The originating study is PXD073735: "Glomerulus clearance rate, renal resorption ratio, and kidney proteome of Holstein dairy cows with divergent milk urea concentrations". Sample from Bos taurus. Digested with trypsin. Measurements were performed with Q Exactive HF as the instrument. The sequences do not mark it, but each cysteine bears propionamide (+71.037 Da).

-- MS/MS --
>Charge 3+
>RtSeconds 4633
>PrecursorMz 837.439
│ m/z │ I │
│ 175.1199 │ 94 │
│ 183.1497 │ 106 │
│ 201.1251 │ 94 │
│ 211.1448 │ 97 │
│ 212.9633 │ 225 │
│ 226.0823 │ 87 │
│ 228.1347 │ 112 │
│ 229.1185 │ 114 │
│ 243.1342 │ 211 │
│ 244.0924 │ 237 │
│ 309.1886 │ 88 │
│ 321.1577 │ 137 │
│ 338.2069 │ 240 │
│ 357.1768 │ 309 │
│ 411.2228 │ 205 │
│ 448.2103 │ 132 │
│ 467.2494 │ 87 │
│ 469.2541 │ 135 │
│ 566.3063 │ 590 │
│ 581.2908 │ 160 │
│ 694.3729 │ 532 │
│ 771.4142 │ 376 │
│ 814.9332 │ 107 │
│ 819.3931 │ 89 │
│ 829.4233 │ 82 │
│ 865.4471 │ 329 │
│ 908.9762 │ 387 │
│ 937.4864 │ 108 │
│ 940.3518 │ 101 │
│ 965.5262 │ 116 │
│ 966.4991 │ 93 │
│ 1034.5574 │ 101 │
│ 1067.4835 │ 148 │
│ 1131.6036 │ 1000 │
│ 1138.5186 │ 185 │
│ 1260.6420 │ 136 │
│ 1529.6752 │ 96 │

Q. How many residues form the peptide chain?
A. Peptide length = 22 residues.

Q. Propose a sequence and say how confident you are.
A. [-17.0265]-QILENLSTSPLAEPPHFVEHIR
Probability correct: 99%
Could also be: none

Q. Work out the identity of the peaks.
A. 175.1199 = y1, 183.1497 = internal PL-CO, 201.1251 = internal LS, 211.1448 = internal PL, 226.0823 = internal EN-H2O, 228.1347 = internal NL, 229.1185 = internal VE, 243.1342 = internal LE, 244.0924 = internal EN, 338.2069 = b3, 357.1768 = internal LEN, 411.2228 = internal PLAE, 467.2494 = b4, 469.2541 = y7++, 566.3063 = y9++, 581.2908 = b5, 694.3729 = b6, 771.4142 = y13++, 814.9332 = y14++, 865.4471 = y15++, 908.9762 = y16++, 937.4864 = y7, 965.5262 = y17++, 1034.5574 = y8, 1131.6036 = y9, 1260.6420 = y10

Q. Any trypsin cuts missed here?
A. Missed sites: 0.

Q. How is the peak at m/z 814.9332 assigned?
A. You are looking at y14++ at m/z 814.9332, which corresponds to the last 14 residues (SPLAEPPHFVEHIR), charge 2+.